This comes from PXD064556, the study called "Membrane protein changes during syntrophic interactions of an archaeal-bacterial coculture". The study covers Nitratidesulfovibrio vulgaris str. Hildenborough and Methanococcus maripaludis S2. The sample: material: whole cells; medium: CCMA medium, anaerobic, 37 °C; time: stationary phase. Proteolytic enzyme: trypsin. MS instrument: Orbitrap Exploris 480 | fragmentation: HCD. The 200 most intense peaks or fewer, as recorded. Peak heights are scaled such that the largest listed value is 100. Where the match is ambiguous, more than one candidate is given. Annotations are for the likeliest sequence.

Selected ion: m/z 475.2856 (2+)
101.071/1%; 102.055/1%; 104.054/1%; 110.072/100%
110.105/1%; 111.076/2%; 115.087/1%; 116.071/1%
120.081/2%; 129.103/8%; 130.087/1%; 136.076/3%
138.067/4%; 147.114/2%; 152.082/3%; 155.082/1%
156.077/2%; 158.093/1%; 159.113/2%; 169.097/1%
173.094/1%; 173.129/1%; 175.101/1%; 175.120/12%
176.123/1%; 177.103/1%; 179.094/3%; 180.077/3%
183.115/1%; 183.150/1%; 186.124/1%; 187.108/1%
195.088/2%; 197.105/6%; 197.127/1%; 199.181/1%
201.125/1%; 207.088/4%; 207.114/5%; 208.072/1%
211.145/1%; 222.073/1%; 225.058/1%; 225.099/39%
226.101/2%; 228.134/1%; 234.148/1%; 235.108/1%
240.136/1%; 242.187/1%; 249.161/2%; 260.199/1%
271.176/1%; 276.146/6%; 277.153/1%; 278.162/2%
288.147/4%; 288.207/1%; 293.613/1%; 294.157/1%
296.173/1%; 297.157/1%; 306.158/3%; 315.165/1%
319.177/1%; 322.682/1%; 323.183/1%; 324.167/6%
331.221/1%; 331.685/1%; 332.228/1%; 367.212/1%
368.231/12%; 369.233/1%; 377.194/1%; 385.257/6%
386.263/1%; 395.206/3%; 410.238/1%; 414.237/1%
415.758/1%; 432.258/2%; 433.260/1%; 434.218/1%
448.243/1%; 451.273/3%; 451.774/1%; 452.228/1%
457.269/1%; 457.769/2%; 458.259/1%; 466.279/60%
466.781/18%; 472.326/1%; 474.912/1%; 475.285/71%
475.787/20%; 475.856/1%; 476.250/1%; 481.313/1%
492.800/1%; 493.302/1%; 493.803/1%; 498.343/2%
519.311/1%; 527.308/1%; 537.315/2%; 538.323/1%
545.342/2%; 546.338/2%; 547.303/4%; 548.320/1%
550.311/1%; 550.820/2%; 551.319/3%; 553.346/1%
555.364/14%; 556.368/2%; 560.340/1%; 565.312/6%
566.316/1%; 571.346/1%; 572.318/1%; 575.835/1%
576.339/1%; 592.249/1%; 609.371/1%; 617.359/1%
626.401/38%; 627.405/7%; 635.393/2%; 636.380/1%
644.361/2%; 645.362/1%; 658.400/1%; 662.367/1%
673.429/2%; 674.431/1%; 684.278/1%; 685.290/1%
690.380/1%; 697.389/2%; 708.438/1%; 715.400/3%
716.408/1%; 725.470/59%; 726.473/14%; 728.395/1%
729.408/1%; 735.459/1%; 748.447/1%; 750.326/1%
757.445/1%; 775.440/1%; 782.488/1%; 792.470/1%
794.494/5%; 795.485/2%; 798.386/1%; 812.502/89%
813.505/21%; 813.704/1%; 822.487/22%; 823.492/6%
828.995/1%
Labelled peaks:
mz,ion
175.120,y1 +R
288.207,y2 +I
385.257,y3 +P
498.343,y4 +L
555.364,y5 +G
626.401,y6 +A
725.470,y7 +V
812.502,y8 +S
225.099,b2 +HS
324.167,b3 +V
395.206,b4 +A
452.228,b5 +G
565.312,b6 +L
662.367,b7 +P
331.685,b7 2+
158.093,y1-NH3
271.176,y2-NH3
368.231,y3-NH3
481.313,y4-NH3
609.371,y6-NH3
708.438,y7-NH3
794.494,y8-H2O
207.088,b2-H2O
306.158,b3-H2O
377.194,b4-H2O
434.218,b5-H2O
547.303,b6-H2O
644.361,b7-H2O
322.682,b7-H2O 2+
757.445,b8-H2O
197.105,a2
296.173,a3
367.212,a4
537.315,a6
466.279,precursor-H2O 2+
475.285,precursor 2+
159.113,int(SV-CO)
169.097,int(SV-H2O)
183.150,int(LP-CO)
187.108,int(SV)
211.145,int(LP)
228.134,int(VAG)
315.165,int(SVAG)
110.072,imm H
111.076,imm H isotope
176.123,y1 isotope
226.101,b2 isotope
323.183,b7-H2O 2+ isotope
369.233,y3-NH3 isotope
386.263,y3 isotope
466.781,precursor-H2O 2+ isotope
475.787,precursor 2+ isotope
538.323,a6 isotope
556.368,y5 isotope
566.316,b6 isotope
627.405,y6 isotope
645.362,b7-H2O isotope
726.473,y7 isotope
813.505,y8 isotope
Putative peptide: HSVAGLPIR
P(correct): 99%
PTMs: none
Bonds covered: 8 of 8
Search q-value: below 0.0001
From protein: DafA protein (DVU_1875, Q72AW5)
Taxon: Nitratidesulfovibrio vulgaris